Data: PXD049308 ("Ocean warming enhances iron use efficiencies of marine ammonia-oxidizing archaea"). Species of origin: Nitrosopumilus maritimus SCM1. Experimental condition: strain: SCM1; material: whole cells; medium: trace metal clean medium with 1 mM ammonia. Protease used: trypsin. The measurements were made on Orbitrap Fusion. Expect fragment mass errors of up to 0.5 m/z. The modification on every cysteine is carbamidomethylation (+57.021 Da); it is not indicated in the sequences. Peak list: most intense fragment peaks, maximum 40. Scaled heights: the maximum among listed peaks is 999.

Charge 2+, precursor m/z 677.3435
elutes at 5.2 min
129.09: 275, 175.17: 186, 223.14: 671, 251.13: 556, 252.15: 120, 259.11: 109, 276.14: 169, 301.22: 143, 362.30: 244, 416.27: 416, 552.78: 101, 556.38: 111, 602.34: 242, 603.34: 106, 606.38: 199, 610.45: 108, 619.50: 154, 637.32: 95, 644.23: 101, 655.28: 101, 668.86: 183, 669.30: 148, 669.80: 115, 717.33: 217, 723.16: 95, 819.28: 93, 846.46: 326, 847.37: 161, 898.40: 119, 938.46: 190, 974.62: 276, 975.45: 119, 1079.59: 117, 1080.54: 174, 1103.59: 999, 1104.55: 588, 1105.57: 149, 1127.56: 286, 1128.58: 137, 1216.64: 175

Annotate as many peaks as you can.
y1 +R at 175.17 | y4 +GIA at 416.27 | y6 +AD at 602.34 | y7 +D at 717.33 | y8 +E at 846.46 | y9 +K at 974.62 | y10 +E at 1103.59 | y11 +I at 1216.64 | b2 +HI at 251.13 | b5 +EKE at 637.32 | b8 +DAD at 938.46 | b3-H2O at 362.30 | b5-H2O at 619.50 | a2 at 223.14 | a10 at 1080.54 | y6 isotope at 603.34 | y8 isotope at 847.37 | y9 isotope at 975.45 | y10 isotope at 1104.55

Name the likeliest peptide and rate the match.
HIEKEDADGIAR - 99%

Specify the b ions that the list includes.
b2, b5 and b8.

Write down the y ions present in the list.
y1, y4, y6, y7, y8, y9, y10 and y11.